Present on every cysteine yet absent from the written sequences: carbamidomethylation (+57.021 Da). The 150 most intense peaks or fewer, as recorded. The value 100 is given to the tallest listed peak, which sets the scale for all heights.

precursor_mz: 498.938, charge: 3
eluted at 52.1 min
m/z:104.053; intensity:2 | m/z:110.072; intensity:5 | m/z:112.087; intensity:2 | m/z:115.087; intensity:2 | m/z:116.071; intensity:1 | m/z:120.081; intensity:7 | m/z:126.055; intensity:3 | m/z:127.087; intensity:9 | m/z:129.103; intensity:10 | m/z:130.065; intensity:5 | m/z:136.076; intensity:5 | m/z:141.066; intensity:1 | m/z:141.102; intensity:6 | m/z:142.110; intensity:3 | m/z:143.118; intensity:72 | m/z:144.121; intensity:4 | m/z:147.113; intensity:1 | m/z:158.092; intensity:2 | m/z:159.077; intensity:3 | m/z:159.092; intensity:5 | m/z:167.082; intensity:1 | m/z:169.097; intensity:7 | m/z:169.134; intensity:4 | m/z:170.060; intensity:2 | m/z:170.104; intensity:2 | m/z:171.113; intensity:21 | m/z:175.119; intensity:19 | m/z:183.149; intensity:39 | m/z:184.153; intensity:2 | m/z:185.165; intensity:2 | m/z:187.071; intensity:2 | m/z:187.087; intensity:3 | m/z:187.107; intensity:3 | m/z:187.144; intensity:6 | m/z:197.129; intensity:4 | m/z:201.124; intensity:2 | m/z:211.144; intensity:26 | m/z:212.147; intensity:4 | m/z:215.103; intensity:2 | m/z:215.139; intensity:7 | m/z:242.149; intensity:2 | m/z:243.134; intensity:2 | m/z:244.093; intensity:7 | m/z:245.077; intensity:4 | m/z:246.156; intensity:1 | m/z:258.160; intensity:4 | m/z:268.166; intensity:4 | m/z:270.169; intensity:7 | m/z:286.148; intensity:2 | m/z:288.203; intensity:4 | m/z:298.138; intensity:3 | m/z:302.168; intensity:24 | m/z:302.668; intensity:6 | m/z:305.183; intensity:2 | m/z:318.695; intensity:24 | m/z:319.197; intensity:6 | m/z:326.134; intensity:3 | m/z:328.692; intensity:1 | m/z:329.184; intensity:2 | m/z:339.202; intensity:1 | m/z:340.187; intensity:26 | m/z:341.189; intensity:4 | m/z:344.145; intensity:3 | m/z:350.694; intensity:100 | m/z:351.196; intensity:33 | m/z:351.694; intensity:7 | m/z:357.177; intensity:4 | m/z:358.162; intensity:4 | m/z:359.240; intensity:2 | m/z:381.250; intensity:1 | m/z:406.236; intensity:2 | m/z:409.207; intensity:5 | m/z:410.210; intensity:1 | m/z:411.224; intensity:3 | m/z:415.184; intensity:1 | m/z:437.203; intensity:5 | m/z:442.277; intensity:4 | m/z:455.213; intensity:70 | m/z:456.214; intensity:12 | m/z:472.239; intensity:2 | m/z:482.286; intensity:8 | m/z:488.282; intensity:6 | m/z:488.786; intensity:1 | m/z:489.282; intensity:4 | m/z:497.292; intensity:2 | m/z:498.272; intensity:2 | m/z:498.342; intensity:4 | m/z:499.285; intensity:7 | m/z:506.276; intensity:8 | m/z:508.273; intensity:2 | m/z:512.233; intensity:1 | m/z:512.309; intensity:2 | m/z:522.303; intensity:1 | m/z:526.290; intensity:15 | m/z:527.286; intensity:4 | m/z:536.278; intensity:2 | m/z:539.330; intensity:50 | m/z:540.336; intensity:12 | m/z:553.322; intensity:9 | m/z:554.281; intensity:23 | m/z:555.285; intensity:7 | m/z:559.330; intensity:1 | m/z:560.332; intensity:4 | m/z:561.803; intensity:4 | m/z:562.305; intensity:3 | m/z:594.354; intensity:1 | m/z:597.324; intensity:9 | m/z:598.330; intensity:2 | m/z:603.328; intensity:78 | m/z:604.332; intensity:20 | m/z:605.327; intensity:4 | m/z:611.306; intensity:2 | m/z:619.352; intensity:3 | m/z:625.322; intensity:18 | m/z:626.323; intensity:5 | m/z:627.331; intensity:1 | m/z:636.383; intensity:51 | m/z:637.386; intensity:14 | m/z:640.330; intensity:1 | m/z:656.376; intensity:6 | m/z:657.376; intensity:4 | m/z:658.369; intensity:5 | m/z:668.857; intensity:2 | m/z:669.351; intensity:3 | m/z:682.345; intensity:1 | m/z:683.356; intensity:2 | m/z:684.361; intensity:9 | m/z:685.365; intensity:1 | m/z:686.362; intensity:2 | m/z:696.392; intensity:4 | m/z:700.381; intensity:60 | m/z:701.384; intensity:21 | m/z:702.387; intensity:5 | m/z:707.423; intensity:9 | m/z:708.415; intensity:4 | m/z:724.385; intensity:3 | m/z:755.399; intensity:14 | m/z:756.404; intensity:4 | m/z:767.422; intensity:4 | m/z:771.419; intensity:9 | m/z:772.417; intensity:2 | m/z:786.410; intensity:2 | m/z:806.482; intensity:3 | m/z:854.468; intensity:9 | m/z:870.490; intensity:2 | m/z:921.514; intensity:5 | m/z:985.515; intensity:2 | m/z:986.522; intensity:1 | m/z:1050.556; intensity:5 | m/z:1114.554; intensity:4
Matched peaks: 175.119 [y1 +R]; 288.203 [y2 +L]; 506.276 [y4 +AM[Oxidation]]; 603.328 [y5 +P]; 302.168 [y5(2+)]; 700.381 [y6 +P]; 350.694 [y6(2+)]; 771.419 [y7 +A]; 870.490 [y8 +V]; 985.515 [y9 +D]; 1114.554 [y10 +E]; 171.113 [b2 +GL]; 268.166 [b3 +P]; 381.250 [b4 +L]; 625.322 [b6 +ED]; 724.385 [b7 +V]; 158.092 [y1-NH3]; 442.277 [y4-CH4SO]; 539.330 [y5-CH4SO]; 270.169 [y5-CH4SO(2+)]; 636.383 [y6-CH4SO]; 683.356 [y6-NH3]; 318.695 [y6-CH4SO(2+)]; 707.423 [y7-CH4SO]; 921.514 [y9-CH4SO]; 1050.556 [y10-CH4SO]; 143.118 [a2]; 597.324 [a6]; 696.392 [a7]; 141.102 [AP-CO internal]; 169.097 [AP internal]; 183.149 [LP-CO internal]; 187.107 [DV-CO internal]; 211.144 [LP internal]; 215.103 [DV internal]; 215.139 [LE-CO internal]; 243.134 [LE internal]; 245.077 [ED internal]; 326.134 [EDV-H2O internal]; 340.187 [PLE internal]; 344.145 [EDV internal]; 358.162 [LED internal]; 415.184 [EDVA internal]; 455.213 [PLED internal]; 554.281 [PLEDV internal]; 104.053 [imm. M]; 112.087 [imm. R-NH3]; 144.121 [a2 isotope]; 184.153 [LP-CO internal isotope]; 212.147 [LP internal isotope]; 302.668 [y5(2+) isotope]; 319.197 [y6-CH4SO(2+) isotope]; 341.189 [PLE internal isotope]; 351.196 [y6(2+) isotope]; 351.694 [y6(2+) 2nd isotope]; 456.214 [PLED internal isotope]; 540.336 [y5-CH4SO isotope]; 555.285 [PLEDV internal isotope]; 598.330 [a6 isotope]; 604.332 [y5 isotope]; 626.323 [b6 isotope]; 627.331 [b6 2nd isotope]; 637.386 [y6-CH4SO isotope]; 701.384 [y6 isotope]; 702.387 [y6 2nd isotope]; 772.417 [y7 isotope]; 986.522 [y9 isotope]
Rank 1: GLPLEDVAPPAM[Oxidation]LR (99%)
PTMs: oxidation on M12
Formula: C66H111N17O20S
Cleavages seen: 11 of 13
From protein: Small ribosomal subunit protein uS5 (rpsE, Q0RRQ4)
Stretches of unproven order: G1-L2, A11-M12
Apparently also in the isolation window: VWDAGLVAMAGIHR [z=3] - 482.286 [y4]; 553.322 [y5]; 684.361 [y6]; 755.399 [y7]; 854.468 [y8]

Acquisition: The specimen is from Frankia alni ACN14a. Sample conditions: strain: ACN14a. Protease used: trypsin. The peptides were measured on Q Exactive.